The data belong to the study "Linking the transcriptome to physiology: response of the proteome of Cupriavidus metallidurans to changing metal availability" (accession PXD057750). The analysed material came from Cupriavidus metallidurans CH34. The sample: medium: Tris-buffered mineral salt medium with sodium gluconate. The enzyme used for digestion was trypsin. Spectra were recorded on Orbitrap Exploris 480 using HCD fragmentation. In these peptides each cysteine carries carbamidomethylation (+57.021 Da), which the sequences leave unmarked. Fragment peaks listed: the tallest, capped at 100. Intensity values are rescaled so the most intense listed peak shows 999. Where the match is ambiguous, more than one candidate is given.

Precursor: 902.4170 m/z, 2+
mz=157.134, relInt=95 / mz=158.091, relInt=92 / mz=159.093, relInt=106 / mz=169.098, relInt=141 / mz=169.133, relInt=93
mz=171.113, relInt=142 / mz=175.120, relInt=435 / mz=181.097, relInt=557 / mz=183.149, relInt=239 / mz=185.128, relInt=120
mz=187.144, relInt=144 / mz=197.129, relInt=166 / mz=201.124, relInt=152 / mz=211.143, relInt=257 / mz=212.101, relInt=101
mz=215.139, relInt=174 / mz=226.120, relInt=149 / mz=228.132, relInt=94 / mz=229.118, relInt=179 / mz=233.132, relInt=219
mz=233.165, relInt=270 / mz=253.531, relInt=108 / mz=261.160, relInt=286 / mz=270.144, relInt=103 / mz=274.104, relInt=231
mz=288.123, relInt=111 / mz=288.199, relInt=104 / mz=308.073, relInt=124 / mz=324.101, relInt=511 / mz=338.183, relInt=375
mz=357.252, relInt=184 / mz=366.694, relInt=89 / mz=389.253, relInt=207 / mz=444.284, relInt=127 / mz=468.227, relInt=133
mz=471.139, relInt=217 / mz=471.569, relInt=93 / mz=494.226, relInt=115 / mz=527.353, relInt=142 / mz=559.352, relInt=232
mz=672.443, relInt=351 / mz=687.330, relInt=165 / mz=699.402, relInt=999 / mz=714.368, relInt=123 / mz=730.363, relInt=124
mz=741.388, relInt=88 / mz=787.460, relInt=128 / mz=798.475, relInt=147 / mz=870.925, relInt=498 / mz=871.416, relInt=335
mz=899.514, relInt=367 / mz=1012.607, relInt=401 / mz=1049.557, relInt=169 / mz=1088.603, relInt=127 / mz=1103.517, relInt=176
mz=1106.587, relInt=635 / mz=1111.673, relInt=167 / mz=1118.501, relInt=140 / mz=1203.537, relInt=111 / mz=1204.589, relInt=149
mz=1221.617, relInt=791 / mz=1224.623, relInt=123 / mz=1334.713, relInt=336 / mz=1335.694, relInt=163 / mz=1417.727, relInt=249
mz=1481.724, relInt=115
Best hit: YCM[Oxidation]LNGFDDIGLTLR
Certainty: 90%
PTMs: oxidation on M3 | Chemical formula: C78H122N20O25S2 | Precursor error: -7.6 ppm | Intensity explained: 21% | Bond coverage: 10 of 14 | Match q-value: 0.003 | Protein match: 3-isopropylmalate dehydratase small subunit (leuD, Q1LKH6) | Position in protein: 177-191 | Taxon: Cupriavidus metallidurans | Measured neutral mass: 1802.819 Da | Order not fixed by the main ion series: Y1-C2, L4-N5, F7-D8, G11-L12
Fragment ions: y1-NH3 (158.091), y1 (175.120), y2 (288.199), b2 (324.101), y3 (389.253), b3 (471.139), y5 (559.352), y6 (672.443), y7 (787.460), y9 (1049.557), y10 (1106.587)